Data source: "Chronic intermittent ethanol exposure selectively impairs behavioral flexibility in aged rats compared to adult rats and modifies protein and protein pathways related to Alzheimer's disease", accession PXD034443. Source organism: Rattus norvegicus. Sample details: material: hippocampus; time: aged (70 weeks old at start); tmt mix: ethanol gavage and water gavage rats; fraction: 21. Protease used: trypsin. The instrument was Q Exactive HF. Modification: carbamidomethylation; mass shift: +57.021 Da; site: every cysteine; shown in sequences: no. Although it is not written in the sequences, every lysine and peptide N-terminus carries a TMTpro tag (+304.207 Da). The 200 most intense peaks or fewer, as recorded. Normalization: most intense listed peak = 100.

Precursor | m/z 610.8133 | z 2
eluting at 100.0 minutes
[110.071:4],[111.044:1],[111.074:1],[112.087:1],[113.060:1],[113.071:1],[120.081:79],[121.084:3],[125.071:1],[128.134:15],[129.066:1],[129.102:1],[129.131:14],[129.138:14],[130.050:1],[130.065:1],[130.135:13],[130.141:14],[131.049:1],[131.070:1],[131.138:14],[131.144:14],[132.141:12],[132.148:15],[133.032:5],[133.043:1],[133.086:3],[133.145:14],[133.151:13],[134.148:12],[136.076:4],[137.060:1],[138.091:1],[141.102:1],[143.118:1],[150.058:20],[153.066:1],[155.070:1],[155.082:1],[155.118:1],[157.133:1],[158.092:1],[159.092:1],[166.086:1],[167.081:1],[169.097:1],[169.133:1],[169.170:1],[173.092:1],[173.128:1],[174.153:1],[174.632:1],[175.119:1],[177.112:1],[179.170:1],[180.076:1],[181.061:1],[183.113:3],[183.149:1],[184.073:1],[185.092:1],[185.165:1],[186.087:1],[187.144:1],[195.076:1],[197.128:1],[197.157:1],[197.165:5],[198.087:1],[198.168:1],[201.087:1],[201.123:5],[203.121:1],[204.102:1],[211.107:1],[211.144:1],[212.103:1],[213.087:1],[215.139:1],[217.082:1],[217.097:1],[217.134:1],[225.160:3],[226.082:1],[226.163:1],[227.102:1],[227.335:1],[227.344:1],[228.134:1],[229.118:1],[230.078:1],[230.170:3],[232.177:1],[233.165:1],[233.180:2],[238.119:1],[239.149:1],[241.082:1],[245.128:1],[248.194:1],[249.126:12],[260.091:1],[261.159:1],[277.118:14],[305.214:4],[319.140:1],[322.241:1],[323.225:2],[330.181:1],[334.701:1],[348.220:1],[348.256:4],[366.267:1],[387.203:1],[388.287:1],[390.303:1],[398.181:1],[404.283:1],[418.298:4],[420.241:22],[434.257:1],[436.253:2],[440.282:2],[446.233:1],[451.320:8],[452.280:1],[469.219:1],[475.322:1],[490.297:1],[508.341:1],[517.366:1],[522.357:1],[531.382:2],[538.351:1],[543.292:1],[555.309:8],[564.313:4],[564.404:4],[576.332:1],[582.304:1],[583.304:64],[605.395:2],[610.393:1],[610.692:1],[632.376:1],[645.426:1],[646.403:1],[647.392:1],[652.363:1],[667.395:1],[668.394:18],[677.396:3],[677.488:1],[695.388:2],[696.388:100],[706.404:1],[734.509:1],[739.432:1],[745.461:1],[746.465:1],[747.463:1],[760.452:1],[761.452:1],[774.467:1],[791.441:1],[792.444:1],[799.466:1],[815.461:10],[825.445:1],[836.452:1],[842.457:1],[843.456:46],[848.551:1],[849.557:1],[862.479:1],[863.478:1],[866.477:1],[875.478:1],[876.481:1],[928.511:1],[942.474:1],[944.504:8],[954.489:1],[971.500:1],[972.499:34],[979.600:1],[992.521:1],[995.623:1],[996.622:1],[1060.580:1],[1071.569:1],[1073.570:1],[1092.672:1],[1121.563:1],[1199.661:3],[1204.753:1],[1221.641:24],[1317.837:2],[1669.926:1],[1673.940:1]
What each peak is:
b3 696.388
Imm-F 120.081
b2 583.304
b4 843.456
b5 972.499
b1 420.241
y1 150.058
a3 668.394
reporter ion 132.148
reporter ion 128.134
reporter ion 133.145
reporter ion 130.141
reporter ion 129.131
reporter ion 131.144
FE internal 277.118
reporter ion 129.138
reporter ion 131.138
reporter ion 133.151
reporter ion 130.135
y2 249.126
reporter ion 132.141
reporter ion 134.148
a4 815.461
a5 944.504
a2 555.309
EV-CO internal 201.123
intact tag 305.214
Imm-Y 136.076
Imm-F iso1 121.084
EV internal 229.118
IF-CO internal 233.165
EV-H2O internal 211.107
IF internal 261.159
b6 1071.569
b4-H2O 825.445
b5-H2O 954.489
Suggested sequence: DYIFEVM, probability 98%
PTMs: only the fixed ones; Molecular formula: C51[13C]7H86N8[15N]2O16S; Monoisotopic mass: 1219.6120 Da; Precursor error: +0.1 ppm; Cleavages seen: 6 of 6; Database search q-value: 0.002; From protein: Synapsin-2 (Syn2, Q63537); Position in protein: 383-389; Protein's organism: Rattus norvegicus; Peptide ends: one end was not made by the enzyme